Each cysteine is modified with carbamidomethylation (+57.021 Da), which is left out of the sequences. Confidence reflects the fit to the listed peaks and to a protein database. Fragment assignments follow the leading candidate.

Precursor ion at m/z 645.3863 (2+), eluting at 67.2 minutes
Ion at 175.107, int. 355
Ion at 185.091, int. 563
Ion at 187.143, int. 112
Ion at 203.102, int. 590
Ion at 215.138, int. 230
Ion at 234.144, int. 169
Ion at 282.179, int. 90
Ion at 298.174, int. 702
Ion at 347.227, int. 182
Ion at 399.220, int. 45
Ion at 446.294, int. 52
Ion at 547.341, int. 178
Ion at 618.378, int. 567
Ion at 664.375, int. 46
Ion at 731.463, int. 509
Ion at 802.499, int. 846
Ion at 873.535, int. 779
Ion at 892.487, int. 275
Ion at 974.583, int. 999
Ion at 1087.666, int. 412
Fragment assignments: 175.107 (a(2)), 185.091 (b(2)-H2O), 187.143 (TL-CO internal), 203.102 (b(2)), 215.138 (TL internal), 234.144 (y(2)), 298.174 (b(3)-H2O), 347.227 (y(3)), 399.220 (b(4)-H2O), 446.294 (y(4)), 547.341 (y(5)), 618.378 (y(6)), 731.463 (y(7)), 802.499 (y(8)), 873.535 (y(9)), 974.583 (y(10)), 1087.666 (y(11))
Top candidate: TTLTAAIATVLSK
Confidence: almost certain
Modifications: none
Molecular formula: C57H104N14O19
Neutral mass: 1288.758 Da

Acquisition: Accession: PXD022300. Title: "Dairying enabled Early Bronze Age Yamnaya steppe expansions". The sample: organism: Homo sapiens; material: dental calculus (ancient). Peptides were produced with trypsin as the protease. What were the spectra measured on? Q Exactive HF.